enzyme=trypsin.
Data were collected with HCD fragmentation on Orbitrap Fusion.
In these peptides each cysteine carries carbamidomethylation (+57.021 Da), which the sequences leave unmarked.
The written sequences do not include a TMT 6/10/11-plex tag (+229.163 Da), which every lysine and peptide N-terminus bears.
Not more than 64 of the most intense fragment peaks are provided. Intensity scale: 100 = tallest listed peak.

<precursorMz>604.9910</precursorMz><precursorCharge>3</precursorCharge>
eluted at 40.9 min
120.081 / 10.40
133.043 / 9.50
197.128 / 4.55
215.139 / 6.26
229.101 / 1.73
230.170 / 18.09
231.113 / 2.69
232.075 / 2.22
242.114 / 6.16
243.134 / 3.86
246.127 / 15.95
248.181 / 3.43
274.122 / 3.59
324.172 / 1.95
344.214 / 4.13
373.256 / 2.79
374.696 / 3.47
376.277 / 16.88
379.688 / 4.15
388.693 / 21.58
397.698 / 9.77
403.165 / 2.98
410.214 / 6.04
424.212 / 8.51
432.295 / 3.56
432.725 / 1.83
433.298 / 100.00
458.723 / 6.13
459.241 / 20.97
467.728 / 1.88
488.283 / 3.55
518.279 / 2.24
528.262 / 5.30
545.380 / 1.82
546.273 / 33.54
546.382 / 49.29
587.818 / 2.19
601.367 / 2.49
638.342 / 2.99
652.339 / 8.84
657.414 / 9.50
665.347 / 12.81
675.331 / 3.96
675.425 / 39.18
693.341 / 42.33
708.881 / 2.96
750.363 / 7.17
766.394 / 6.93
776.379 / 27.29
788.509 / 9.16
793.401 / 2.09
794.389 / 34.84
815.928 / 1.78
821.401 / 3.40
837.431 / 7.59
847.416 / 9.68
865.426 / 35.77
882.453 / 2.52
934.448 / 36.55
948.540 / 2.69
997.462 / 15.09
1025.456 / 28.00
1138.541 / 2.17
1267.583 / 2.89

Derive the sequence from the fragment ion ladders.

A precursor at m/z 604.9910 with charge 3+ means a neutral mass of 1811.951 Da.

Series: y; read from: C-terminus; start: water plus a proton (19.018):
y1 376.277: +357.259 = K(+229.16)
y2 433.298: +57.021 = G
y3 546.382: +113.084 = L/I
y4 675.425: +129.043 = E
y5 788.509: +113.084 = L/I
y6 948.540: +160.031 = C(+57.02)
MH+ - last y ion: 864.42 = a gap of unknown composition

We read the b series from the N-terminus, starting from a proton (1.007):
b1 344.214: +343.207 = N with the terminal +229.16
b2 459.241: +115.027 = D
b3 546.273: +87.032 = S
b4 693.341: +147.068 = F
b5 794.389: +101.048 = T
b6 865.426: +71.037 = A
b7 1025.456: +160.030 = C(+57.02)
b8 1138.541: +113.085 = L/I
b9 1267.583: +129.042 = E
What is left from the last b ion to MH+ less water: 527.36 = a gap of unknown composition

The matching peptide is NDSFTACIELGK; 1811.949 Da is its calculated mass. Caveat: nothing in these steps tells L from I.

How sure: 99%
Peaks accounted for:
- F immonium, 120.081
- C(cam) immonium, 133.043
- internal-IE-CO, 215.139
- whole tag, 230.170
- internal-AC, 232.075
- internal-IE, 243.134
- internal-CI-CO, 246.127
- internal-CI, 274.122
- b1, 344.214
- y1, 376.277
- internal-CIE, 403.165
- y2, 433.298
- b2, 459.241
- a3, 518.279
- b3-H2O, 528.262
- b3, 546.273
- y3, 546.382
- y4-H2O, 657.414
- a4, 665.347
- b4-H2O, 675.331
- y4, 675.425
- b4, 693.341
- a5, 766.394
- b5-H2O, 776.379
- y5, 788.509
- b5, 794.389
- a6, 837.431
- b6-H2O, 847.416
- b6, 865.426
- y6, 948.540
- a7, 997.462
- b7, 1025.456
- b8, 1138.541
- b9, 1267.583